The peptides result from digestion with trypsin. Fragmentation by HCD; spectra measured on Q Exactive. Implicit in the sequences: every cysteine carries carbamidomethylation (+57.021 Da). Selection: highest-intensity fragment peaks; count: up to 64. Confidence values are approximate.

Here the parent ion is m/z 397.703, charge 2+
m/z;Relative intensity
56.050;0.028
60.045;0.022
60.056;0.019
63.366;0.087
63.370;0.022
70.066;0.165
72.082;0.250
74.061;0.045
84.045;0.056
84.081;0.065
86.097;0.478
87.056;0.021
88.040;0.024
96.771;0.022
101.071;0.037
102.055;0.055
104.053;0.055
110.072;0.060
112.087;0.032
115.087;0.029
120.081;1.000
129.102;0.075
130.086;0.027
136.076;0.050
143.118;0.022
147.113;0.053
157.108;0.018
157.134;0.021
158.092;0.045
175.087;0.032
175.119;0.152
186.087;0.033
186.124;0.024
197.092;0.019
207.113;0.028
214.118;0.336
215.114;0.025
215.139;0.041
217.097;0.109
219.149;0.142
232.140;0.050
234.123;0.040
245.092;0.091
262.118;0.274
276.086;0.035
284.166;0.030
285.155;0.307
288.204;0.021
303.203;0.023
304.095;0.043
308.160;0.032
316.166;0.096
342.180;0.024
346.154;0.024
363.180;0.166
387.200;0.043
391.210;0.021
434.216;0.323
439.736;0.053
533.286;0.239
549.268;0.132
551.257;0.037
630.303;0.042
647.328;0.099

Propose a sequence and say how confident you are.
FNVAMGR (confidence 99%)

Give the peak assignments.
y1 = 175.119, y2 = 232.140, y3 = 363.180, y4 = 434.216, y5 = 533.286, y6 = 647.328, b2 = 262.118, y1-H2O = 157.108, y1-NH3 = 158.092, y2-NH3 = 215.114, y3-NH3 = 346.154, y6-NH3 = 630.303, b2-NH3 = 245.092, a2 = 234.123, int. NV-CO = 186.124, int. NV = 214.118, int. NVA = 285.155, immonium V = 72.082, immonium N = 87.056, immonium M = 104.053, immonium R-NH3 = 112.087, immonium F = 120.081